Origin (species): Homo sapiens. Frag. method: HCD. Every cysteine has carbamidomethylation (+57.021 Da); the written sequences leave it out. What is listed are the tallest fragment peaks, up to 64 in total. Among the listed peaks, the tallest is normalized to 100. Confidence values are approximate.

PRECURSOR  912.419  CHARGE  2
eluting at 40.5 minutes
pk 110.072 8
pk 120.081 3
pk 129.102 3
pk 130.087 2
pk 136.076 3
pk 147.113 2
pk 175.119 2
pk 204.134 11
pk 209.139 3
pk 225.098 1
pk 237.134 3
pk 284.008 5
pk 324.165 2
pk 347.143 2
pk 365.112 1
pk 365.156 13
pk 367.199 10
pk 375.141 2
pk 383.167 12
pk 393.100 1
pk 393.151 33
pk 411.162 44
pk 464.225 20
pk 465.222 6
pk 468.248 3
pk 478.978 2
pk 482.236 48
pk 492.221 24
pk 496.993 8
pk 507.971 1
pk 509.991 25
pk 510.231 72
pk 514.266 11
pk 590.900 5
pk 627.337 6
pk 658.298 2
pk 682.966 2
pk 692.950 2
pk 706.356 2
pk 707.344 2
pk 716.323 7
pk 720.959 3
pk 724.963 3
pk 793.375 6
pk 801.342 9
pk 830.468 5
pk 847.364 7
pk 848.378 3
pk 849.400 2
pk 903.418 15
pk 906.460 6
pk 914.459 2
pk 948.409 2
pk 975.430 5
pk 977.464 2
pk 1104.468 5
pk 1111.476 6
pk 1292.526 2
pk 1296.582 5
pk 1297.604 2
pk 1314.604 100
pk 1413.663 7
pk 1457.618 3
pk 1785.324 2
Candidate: EGSHVPLEQMSDFYGK, probability 99%
PTMs: none | Order not fixed by the main ion series: E1-H4, P6-L7, S11-D12
Annotated peaks: 147.113 (y1); 204.134 (y2); 367.199 (y3); 514.266 (y4); 716.323 (y6); 847.364 (y7); 975.430 (y8); 1104.468 (y9); 1314.604 (y11); 1413.663 (y12); 707.344 (y12²⁺); 411.162 (b4); 510.231 (b5); 849.400 (b8); 977.464 (b9); 1457.618 (b13); 129.102 (y1-H2O); 130.087 (y1-NH3); 1296.582 (y11-H2O); 393.151 (b4-H2O); 492.221 (b5-H2O); 383.167 (a4); 482.236 (a5); 903.418 (prec-H2O²⁺); 209.139 (int HV-CO); 225.098 (int SH); 237.134 (int HV); 324.165 (int SHV); 468.248 (int PLEQ); 110.072 (imm H); 120.081 (imm F); 136.076 (imm Y)